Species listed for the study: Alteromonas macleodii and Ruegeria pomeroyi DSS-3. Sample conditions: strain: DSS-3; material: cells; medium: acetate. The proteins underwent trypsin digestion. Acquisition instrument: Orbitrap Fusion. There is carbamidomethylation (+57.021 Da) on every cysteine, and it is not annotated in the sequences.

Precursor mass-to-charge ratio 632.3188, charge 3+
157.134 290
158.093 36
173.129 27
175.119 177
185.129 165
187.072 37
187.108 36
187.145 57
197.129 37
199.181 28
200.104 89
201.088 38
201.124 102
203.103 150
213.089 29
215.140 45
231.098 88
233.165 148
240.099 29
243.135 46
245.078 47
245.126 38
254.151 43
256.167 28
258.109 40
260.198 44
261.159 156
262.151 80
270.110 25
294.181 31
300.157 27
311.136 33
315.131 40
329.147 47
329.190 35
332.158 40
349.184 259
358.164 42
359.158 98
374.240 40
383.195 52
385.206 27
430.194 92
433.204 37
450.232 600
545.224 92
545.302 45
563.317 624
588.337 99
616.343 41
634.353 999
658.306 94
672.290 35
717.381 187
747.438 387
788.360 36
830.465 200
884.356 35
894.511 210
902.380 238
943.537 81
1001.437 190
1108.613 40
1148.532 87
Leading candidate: TEQADLEDVFLALTSSR - high
Modified residues: none
Molecular formula: C81H131N21O31
Theoretical neutral mass: 1893.9320 Da
Intensity explained: 82%
Bond coverage: 15 of 16
Protein match: ABC transporter, ATP-binding protein (SPO3847, Q5LLS4)
Residues: 293-309
Species: Ruegeria pomeroyi
Observed mass: 1893.935 Da
Peak labels:
- y6, 634.353
- y5, 563.317
- y4, 450.232
- y7, 747.438
- internal LA-CO, 157.134
- y3, 349.184
- b8, 902.380
- y8, 894.511
- b9, 1001.437
- y1, 175.119
- internal LA, 185.129
- internal FL, 261.159
- a2, 203.103
- internal FL-CO, 233.165
- b3, 359.158
- b6, 658.306
- b4, 430.194
- b5, 545.224
- internal QA, 200.104
- b2, 231.098
- y2, 262.151
- internal LT-CO, 187.145
- internal ED, 245.078
- internal EQA, 329.147
- internal LE, 243.135
- y5-H2O, 545.302
- internal LT, 215.140
- internal DLE, 358.164
- y6-H2O, 616.343
- internal QAD, 315.131
- y10, 1108.613
- internal EQ, 258.109
- y3-NH3, 332.158
- y2-NH3, 245.126
- y4-NH3, 433.204
- internal AD, 187.072
- internal LT-H2O, 197.129
- y1-NH3, 158.093
- internal EQA-H2O, 311.136
- internal EQ-H2O, 240.099
- b2-H2O, 213.089
- internal ADL, 300.157